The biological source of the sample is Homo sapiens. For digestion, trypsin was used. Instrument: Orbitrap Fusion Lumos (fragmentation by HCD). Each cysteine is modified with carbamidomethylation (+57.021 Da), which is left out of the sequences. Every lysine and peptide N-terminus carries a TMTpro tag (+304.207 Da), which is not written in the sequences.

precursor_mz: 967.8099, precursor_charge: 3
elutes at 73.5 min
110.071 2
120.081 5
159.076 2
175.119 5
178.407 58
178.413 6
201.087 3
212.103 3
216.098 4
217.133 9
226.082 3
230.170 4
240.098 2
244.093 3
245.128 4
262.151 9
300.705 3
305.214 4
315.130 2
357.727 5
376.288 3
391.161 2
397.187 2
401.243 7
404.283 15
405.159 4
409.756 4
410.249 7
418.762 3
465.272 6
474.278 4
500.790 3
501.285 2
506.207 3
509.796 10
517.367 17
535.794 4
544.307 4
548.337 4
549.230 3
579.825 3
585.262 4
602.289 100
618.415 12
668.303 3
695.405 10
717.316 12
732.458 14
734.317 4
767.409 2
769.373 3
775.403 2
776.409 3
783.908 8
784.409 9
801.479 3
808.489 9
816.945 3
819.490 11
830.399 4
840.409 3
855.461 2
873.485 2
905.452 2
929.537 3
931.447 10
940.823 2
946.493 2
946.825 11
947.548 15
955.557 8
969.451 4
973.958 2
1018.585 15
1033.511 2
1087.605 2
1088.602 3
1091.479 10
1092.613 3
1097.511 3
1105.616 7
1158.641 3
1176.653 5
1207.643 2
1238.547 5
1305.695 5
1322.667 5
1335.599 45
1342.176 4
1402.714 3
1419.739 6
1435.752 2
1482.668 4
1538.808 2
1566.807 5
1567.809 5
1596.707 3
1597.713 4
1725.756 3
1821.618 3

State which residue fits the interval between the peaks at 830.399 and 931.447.
For a gap of 101.048, the match is threonine (T), with residue mass 101.048.

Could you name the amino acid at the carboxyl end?
Arginine, i.e. R.

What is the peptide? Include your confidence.
VLTNSQASAENFPFCTIDPNESR, near certain

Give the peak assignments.
- 120.081: imm F
- 159.076: AS internal
- 175.119: y1
- 201.087: AE internal
- 212.103: PN internal
- 216.098: TN internal
- 217.133: FP-CO internal
- 226.082: EN-H2O internal
- 244.093: EN internal
- 245.128: FP internal
- 262.151: y2
- 305.214: whole tag
- 315.130: AEN internal
- 376.288: a1
- 391.161: ENF internal
- 404.283: b1
- 405.159: PFC internal
- 506.207: PFCT internal
- 517.367: b2
- 585.262: y5-NH3
- 602.289: y5
- 618.415: b3
- 668.303: y11^2+
- 717.316: y6
- 732.458: b4
- 734.317: PFCTID internal
- 801.479: b5-H2O
- 819.490: b5
- 830.399: y7
- 929.537: b6-H2O
- 931.447: y8
- 947.548: b6
- 1018.585: b7
- 1087.605: b8-H2O
- 1088.602: b8-H2O M+1
- 1091.479: y9
- 1105.616: b8
- 1158.641: b9-H2O
- 1176.653: b9
- 1238.547: y10
- 1305.695: b10
- 1335.599: y11
- 1402.714: b11-NH3
- 1419.739: b11
- 1482.668: y12
- 1538.808: a12
- 1566.807: b12
- 1567.809: b12 M+1
- 1596.707: y13
- 1597.713: y13 M+1
- 1725.756: y14

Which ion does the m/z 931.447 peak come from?
The m/z 931.447 peak is y8, meaning the last 8 residues (TIDPNESR), charge 1+.

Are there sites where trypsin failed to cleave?
No.

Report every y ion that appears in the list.
y1, y2, y5, y6, y7, y8, y9, y10, y11, y12, y13 and y14.

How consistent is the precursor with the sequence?
The error is +4.9 ppm, given a calculated m/z of 967.8051.